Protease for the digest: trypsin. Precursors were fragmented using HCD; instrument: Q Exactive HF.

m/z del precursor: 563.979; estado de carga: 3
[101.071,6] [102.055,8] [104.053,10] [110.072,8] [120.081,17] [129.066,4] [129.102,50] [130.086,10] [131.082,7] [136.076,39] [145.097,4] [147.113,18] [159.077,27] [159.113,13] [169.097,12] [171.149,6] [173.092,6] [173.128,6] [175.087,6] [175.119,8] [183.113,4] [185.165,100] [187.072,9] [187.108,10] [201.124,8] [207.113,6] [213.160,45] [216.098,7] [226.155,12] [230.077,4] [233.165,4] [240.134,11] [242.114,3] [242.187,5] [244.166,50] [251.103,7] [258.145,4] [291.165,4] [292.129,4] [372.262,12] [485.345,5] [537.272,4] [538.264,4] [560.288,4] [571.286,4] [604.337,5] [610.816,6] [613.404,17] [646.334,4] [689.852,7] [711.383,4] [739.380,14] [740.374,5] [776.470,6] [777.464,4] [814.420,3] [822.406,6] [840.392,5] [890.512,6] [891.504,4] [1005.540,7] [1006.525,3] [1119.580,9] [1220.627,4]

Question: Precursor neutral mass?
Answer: 1688.915 Da, which is the difference m/z − 1.00728 multiplied by 3.

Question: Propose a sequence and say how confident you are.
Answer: LVVSATNDNYGALKPK
How sure: 99%

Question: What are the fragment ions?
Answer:
147.113	y(1)
244.166	y(2)
372.262	y(3)
485.345	y(4)
613.404	y(6)
776.470	y(7)
890.512	y(8)
1005.540	y(9)
1119.580	y(10)
560.288	y(10) 2+
1220.627	y(11)
610.816	y(11) 2+
646.334	y(12) 2+
689.852	y(13) 2+
739.380	y(14) 2+
213.160	b(2)
129.102	y(1)-H2O
130.086	y(1)-NH3
226.155	y(2)-H2O
185.165	a(2)
101.071	internal-GA-CO
129.066	internal-GA
131.082	internal-SA-CO
145.097	internal-AT-CO
159.077	internal-SA
159.113	internal-VS-CO
169.097	internal-VS-H2O
173.092	internal-AT
187.108	internal-VS
216.098	internal-TN
230.077	internal-ND
240.134	internal-VSA-H2O
242.187	internal-LK
258.145	internal-VSA
292.129	internal-YGA
136.076	imm Y

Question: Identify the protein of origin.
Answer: Serine protease K12H4.7 (Dmel\CG9953, Q9VS02), residues 418 to 433; it is shared, with other genes numbering 1.

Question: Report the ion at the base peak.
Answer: The peak at m/z 185.165 is assigned to a(2), which represents the first 2 residues (LV), charge 1+, minus CO.